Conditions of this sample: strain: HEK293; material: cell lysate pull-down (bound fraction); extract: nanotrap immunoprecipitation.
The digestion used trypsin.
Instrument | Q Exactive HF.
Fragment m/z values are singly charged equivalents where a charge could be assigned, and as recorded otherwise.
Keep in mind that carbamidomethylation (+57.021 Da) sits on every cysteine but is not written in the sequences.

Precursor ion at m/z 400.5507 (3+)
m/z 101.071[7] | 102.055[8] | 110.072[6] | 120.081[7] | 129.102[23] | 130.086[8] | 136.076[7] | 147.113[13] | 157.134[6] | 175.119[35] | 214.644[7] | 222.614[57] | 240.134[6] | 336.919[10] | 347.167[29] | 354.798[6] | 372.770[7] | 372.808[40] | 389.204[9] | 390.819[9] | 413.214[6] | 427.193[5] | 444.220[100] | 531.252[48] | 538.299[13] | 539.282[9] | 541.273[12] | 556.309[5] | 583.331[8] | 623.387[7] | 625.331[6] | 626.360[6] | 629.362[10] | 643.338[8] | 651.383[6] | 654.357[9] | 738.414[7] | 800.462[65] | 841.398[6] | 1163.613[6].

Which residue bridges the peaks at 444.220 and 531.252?
The gap is 87.032, which matches serine (S), residue mass 87.032.

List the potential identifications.
1. QKVEALSPGDR, very high

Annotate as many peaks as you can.
175.12 y1; 347.17 y3; 444.22 y4; 222.61 y4^2+; 531.25 y5; 556.31 b5; 427.19 y4-NH3; 240.13 b2-NH3; 120.08 b2-H2O^2+; 538.30 b5-H2O; 539.28 b5-NH3; 651.38 b6-H2O; 738.41 b7-H2O; 101.07 a1; 102.06 imm. E

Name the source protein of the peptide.
Presequence protease, mitochondrial (PITRM1, Q5JRX3), residues 524 to 534.

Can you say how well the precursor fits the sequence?
Computed m/z 400.5508, giving -0.3 ppm error.